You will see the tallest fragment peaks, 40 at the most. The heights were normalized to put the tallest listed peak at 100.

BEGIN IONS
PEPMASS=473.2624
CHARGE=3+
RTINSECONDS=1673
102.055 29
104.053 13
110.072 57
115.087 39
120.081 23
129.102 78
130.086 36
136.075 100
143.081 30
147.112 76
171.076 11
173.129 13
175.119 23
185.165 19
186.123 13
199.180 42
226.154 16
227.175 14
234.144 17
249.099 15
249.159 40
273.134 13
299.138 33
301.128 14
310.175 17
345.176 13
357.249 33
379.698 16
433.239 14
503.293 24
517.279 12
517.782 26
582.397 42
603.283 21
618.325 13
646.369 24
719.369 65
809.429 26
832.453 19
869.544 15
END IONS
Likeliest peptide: AATSSMTSVPKPLK, very likely
Modifications: none; Cleavages seen: 5 of 13; Neutral mass: 1416.765 Da
Identified fragments: 104.053 (immonium M), 115.087 (a2), 129.102 (y1-H2O), 130.086 (y1-NH3), 143.081 (b2), 147.112 (y1), 357.249 (y3), 582.397 (y5), 869.544 (y8)

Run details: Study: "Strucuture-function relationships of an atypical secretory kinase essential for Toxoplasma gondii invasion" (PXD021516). Source species: Toxoplasma gondii GT1. Protein cleavage by trypsin. Data were collected on Q Exactive Plus.